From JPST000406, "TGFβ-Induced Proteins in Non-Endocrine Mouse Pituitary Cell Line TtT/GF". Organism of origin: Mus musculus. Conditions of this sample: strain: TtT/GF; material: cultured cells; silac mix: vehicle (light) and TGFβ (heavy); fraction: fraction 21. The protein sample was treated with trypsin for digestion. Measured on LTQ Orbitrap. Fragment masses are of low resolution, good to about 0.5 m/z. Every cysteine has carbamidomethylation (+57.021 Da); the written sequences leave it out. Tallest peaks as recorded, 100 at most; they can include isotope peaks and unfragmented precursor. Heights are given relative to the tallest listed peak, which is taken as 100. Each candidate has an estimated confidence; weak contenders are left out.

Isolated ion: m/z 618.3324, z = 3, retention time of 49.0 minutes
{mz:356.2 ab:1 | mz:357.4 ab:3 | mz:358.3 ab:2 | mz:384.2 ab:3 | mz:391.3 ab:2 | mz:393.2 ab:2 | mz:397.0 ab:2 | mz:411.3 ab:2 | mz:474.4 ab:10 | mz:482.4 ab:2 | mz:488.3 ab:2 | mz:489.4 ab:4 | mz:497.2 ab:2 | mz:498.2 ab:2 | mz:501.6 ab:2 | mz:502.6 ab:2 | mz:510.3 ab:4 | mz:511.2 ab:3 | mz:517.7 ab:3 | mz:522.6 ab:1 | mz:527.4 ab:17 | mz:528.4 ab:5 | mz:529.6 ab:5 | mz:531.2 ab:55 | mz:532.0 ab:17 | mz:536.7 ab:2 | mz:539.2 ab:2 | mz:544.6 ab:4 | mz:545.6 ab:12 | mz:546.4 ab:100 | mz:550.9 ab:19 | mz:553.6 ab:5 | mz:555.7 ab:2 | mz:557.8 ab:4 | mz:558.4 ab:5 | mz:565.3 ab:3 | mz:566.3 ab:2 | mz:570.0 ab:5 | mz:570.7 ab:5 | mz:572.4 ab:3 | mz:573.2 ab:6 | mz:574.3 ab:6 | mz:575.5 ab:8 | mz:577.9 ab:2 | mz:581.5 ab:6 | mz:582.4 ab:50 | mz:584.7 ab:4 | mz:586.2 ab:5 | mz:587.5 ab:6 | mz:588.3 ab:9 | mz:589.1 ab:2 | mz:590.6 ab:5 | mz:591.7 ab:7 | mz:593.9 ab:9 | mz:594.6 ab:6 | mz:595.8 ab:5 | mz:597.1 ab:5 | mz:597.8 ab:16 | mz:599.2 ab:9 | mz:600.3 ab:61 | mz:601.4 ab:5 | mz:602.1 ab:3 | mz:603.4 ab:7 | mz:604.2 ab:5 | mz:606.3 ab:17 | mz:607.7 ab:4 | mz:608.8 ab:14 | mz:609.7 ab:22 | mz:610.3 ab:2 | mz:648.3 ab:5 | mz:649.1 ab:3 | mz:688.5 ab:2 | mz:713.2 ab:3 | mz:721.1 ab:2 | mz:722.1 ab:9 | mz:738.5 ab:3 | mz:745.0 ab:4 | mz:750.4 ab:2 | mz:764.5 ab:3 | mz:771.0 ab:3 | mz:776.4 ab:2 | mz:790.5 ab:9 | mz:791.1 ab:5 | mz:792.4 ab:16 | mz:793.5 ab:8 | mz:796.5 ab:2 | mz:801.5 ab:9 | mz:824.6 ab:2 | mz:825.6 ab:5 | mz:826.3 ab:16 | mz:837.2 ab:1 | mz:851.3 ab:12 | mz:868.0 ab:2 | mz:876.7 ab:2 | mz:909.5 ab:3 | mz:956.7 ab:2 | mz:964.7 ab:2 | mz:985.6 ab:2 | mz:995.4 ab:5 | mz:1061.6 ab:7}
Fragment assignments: y8+ 964.7; y9+ 1061.6; y9++ 531.2; y12++ 722.1; y13++ 790.5; y13+++ 527.4; y14++ 826.3; b4+ 411.3; b7+ 792.4; b14++ 801.5; b15++ 851.3; b7+ 13C 793.5
Putative peptide: TTAHFPHPPQCTLLVK(+6.02) (99%)
Modifications: a heavy SILAC label on K16 | Monoisotopic mass: 1851.9761 Da | Mass error: -0.4 ppm | Explained intensity: 21% | Bond coverage: 7 of 15 | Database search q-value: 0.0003 | Observed mass: 1851.975 Da | Order not fixed by the main ion series: F5-H7, P9-L14